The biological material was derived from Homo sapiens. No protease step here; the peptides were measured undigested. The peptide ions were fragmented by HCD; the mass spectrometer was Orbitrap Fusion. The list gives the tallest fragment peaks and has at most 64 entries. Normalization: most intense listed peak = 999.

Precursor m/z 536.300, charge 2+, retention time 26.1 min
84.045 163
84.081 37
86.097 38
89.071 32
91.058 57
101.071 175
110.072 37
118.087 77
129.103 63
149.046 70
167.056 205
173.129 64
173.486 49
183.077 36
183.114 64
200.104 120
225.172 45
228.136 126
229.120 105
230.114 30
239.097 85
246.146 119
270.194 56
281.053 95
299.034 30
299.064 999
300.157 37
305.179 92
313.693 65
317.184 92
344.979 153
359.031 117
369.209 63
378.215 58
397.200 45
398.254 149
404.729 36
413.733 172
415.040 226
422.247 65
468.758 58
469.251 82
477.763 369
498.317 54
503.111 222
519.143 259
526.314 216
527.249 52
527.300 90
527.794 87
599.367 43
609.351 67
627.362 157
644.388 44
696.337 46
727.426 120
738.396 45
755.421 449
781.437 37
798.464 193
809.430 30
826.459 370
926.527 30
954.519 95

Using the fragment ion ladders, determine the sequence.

Precursor m/z 536.300 at 2+ works out to 1070.585 Da neutral mass.

Reading from the C-terminal end, the y series starts at water plus a proton (19.018):
y1 118.087: +99.069 = V
y2 246.146: +128.059 = Q
y3 317.184: +71.038 = A
Going from the last y ion to the whole peptide (MH+): 754.41 = a stretch of undetermined residues

From the N-terminus, the b series, with one proton (1.007) as its origin:
b2 270.194: +269.187 = perhaps L/I + R (order unknown)
b3 398.254: +128.060 = Q
b4 526.314: +128.060 = Q
b5 627.362: +101.048 = T
b6 755.421: +128.059 = Q
b7 826.459: +71.038 = A
b8 954.519: +128.060 = Q
What remains between the final b ion and the whole peptide (MH+, less water)? 99.06 = V

Combined: (269.187 Da)QQTQAQV. These steps give only the mass of each gap.

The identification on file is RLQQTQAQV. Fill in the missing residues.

RL accounts for the 269.187 gap (calc. 269.185).
The peptide's calculated mass is 1070.583 Da.

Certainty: 0.99
Assigned peaks: 84.045 -> Q-NH3 immonium; 86.097 -> L/I immonium; 101.071 -> Q immonium; 118.087 -> y1; 200.104 -> int. QA; 228.136 -> y2-H2O; 229.120 -> y2-NH3; 230.114 -> int. QT; 246.146 -> y2; 270.194 -> b2; 300.157 -> y3-NH3; 305.179 -> b5-H2O^2; 317.184 -> y3; 369.209 -> b6-H2O^2; 378.215 -> b6^2; 398.254 -> b3; 404.729 -> b7-H2O^2; 413.733 -> b7^2; 468.758 -> b8-H2O^2; 469.251 -> b8-NH3^2; 477.763 -> b8^2; 498.317 -> a4; 526.314 -> b4; 527.300 -> precursor-H2O^2; 527.794 -> precursor-NH3^2; 599.367 -> a5; 609.351 -> b5-H2O; 627.362 -> b5; 727.426 -> a6; 738.396 -> b6-NH3; 755.421 -> b6; 798.464 -> a7; 809.430 -> b7-NH3; 826.459 -> b7; 926.527 -> a8; 954.519 -> b8